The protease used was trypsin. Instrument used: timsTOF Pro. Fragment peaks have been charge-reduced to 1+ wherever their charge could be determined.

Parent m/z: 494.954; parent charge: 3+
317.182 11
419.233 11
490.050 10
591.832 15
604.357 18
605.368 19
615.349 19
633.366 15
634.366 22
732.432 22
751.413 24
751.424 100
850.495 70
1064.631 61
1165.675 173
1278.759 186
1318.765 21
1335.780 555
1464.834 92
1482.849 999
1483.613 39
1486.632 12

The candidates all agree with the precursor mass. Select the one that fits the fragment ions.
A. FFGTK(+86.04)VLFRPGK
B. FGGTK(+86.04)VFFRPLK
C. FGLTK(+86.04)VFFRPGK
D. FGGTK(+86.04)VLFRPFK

Answer: C
Matched b and y ions: 3 for A, 2 for B, 12 for C and 2 for D.

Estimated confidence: highly likely, 90%
Assignments: 1482.849 [precursor], 1335.780 [y11], 1278.759 [y10], 1165.675 [y9], 751.424 [y6], 850.495 [y7], 1064.631 [y8], 732.432 [b6], 1318.765 [y11-NH3], 605.368 [a5], 615.349 [b5-H2O], 604.357 [y5], 633.366 [b5], 591.832 [b9²⁺], 419.233 [b4], 317.182 [b5²⁺]